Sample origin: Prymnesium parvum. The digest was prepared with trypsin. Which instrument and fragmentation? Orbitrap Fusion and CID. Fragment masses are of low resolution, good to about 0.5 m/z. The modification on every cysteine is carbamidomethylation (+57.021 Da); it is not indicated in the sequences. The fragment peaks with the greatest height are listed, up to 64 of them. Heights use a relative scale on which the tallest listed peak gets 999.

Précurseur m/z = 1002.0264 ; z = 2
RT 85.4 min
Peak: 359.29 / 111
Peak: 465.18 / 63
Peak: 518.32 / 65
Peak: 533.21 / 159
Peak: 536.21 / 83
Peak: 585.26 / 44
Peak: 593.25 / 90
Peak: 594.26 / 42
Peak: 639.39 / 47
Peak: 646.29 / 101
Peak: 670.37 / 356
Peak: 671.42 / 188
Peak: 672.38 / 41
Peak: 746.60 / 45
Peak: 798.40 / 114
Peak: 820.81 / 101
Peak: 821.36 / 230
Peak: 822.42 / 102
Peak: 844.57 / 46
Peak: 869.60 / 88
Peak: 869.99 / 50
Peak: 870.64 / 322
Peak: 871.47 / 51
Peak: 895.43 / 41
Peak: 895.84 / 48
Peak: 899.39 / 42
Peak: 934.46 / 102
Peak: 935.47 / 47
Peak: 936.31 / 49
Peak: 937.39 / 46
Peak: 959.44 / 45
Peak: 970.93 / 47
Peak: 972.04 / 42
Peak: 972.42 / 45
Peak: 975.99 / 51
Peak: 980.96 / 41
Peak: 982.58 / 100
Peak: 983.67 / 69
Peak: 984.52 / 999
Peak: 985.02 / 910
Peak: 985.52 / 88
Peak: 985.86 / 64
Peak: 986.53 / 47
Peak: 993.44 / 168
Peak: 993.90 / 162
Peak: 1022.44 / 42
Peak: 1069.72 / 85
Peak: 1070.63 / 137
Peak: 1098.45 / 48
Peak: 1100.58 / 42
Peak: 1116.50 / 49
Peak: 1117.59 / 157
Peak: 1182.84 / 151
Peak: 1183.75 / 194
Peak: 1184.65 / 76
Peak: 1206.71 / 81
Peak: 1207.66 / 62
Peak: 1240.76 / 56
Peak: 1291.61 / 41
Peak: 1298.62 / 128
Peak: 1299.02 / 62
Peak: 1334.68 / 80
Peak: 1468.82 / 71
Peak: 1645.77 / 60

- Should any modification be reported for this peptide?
  Yes - cyclisation to pyroglutamate on the N-terminus.

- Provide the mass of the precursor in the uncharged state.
  Evaluating 2 × (m/z − 1.00728) gives 2002.038 Da.

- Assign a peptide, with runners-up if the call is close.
  (pyro)-QHDTAGLDLSIAKPVDAIR, 0.99

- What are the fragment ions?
  359.29 [y3], 465.18 [b4], 518.32 [b5-H2O], 536.21 [b5], 593.25 [b6], 594.26 [b6 isotope], 670.37 [y6], 671.42 [y6 isotope], 798.40 [y7], 820.81 [y16++], 821.36 [b8], 822.42 [b8 isotope], 869.60 [y8], 934.46 [b9], 935.47 [b9 isotope], 982.58 [y9], 983.67 [y9 isotope], 1069.72 [y10], 1116.50 [b11-H2O], 1117.59 [b11-NH3], 1182.84 [y11]

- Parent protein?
  Isocitrate dehydrogenase (NADP(+)) (AB1Y20_004663, A0AB34IZW7), residues 522 to 540.

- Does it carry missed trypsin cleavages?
  No missed cleavages.

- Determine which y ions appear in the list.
  y3, y6, y7, y8, y9, y10, y11 and y16.

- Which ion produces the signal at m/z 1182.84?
  The m/z 1182.84 peak is y11, meaning the last 11 residues (LSIAKPVDAIR), charge 1+.